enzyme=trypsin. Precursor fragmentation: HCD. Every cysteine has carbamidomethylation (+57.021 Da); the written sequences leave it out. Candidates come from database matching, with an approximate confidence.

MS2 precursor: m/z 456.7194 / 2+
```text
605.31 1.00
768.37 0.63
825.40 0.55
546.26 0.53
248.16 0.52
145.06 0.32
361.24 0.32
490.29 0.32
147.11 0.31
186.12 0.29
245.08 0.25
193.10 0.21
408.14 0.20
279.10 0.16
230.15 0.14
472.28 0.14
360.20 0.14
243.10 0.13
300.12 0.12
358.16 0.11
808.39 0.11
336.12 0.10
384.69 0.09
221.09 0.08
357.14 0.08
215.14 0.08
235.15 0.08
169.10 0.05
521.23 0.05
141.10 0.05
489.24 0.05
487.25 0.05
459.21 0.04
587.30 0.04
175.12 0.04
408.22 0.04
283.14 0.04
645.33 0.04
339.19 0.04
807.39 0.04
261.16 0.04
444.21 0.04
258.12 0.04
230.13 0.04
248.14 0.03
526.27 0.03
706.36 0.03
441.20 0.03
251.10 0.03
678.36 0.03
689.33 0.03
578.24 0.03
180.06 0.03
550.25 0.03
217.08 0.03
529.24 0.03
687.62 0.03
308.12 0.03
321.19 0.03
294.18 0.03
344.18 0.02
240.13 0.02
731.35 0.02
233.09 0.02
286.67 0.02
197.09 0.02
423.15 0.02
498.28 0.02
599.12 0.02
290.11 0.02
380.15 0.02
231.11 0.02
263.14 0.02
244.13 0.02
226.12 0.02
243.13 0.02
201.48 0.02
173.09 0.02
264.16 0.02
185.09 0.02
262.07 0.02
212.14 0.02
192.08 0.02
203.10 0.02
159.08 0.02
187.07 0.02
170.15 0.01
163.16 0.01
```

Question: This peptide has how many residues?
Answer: It contains 8 residues.

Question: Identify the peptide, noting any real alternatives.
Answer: SGYDELTK
Certainty: 99%
Also possible: none found

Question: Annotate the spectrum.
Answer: [(147.11, "y1 +K"), (248.16, "y2 +T"), (361.24, "y3 +L"), (490.29, "y4 +E"), (605.31, "y5 +D"), (768.37, "y6 +Y"), (384.69, "y6²⁺"), (825.40, "y7 +G"), (145.06, "b2 +SG"), (308.12, "b3 +Y"), (423.15, "b4 +D"), (230.15, "y2-H2O"), (472.28, "y4-H2O"), (587.30, "y5-H2O"), (807.39, "y7-H2O"), (290.11, "b3-H2O"), (193.10, "int GY-CO"), (215.14, "int LT"), (217.08, "int DE-CO"), (221.09, "int GY"), (243.13, "int EL"), (245.08, "int DE"), (251.10, "int YD-CO"), (279.10, "int YD"), (336.12, "int GYD"), (344.18, "int ELT"), (358.16, "int DEL"), (408.14, "int YDE"), (459.21, "int DELT"), (521.23, "int YDEL")]

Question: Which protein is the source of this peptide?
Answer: cytochrome-c oxidase (B9G79_06255, A0A1Z3N6X3, Bdellovibrio bacteriovorus), residues 480 to 487.

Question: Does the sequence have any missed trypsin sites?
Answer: Missed cleavages: none.

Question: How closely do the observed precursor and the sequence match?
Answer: +0.7 ppm, based on a calculated m/z of 456.7191.

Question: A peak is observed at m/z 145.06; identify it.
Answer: The identity of the m/z 145.06 peak is b2: the first 2 residues (SG), charge 1+.